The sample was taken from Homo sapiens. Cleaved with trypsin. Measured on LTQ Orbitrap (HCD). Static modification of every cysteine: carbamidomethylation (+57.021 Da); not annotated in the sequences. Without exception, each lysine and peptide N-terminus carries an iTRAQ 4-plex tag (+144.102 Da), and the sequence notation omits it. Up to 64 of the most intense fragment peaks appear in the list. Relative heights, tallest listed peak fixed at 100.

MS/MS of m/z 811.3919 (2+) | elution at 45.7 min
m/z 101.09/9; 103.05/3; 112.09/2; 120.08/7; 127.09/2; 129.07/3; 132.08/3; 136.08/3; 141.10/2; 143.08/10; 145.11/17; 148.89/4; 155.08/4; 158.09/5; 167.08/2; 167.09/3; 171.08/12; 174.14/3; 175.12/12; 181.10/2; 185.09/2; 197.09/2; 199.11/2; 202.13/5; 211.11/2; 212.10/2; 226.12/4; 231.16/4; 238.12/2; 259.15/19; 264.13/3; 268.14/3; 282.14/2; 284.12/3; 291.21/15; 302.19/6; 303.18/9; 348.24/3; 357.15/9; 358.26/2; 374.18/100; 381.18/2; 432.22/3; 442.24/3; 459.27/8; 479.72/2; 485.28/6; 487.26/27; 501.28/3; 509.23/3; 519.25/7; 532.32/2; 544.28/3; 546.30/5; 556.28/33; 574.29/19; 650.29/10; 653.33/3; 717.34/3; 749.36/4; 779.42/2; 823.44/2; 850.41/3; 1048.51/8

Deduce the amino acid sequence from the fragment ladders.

Precursor: m/z 811.3919; charge: 2+; neutral mass: 1620.769 Da.

Take water plus a proton (19.018) as the start and read the y series from the C-terminus:
y1 175.12: +156.10 = R
y ion 303.18: +128.06 = a mass that would fit Q, or A + G
y ion 432.22: +129.04 = E
y ion 519.25: +87.03 = S
y ion 650.29: +131.04 = M
y ion 749.36: +99.07 = V
y ion 850.41: +101.05 = T
y ion 1048.51: +198.10 = a mass that would fit P + T
Whole peptide (MH+) minus the last y ion: 573.27 = unidentified residues

b ladder as read from the N-terminus, with a proton (1.007) as the base:
b1 259.15: +258.14 = N with the terminal +144.10
b2 374.18: +115.03 = D
b3 487.26: +113.08 = L/I
b4 574.29: +87.03 = S

Partial sequence: NDLS[gap 198.10]TVMSE[gap 128.06]R. Each L may be isoleucine.

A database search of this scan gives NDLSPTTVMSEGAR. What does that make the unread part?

PT weighs 198.100, for the gap of 198.10.
GA weighs 128.059, for the gap of 128.06.
Peptide mass: 1620.790 Da (calculated).

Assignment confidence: 0.90
Interpreted peaks:
- 112.09: imm(R-NH3)
- 129.07: internal GA
- 145.11: whole tag
- 158.09: y(1)-NH3
- 167.08: internal SP-H2O
- 175.12: y(1)
- 181.10: internal PT-H2O
- 185.09: internal SP
- 199.11: internal PT
- 231.16: a(1)
- 259.15: b(1)
- 303.18: y(3)
- 357.15: b(2)-NH3
- 374.18: b(2)
- 432.22: y(4)
- 459.27: a(3)
- 487.26: b(3)
- 519.25: y(5)
- 546.30: a(4)
- 556.28: b(4)-H2O
- 574.29: b(4)
- 650.29: y(6)
- 653.33: b(5)-H2O
- 749.36: y(7)
- 850.41: y(8)
- 1048.51: y(10)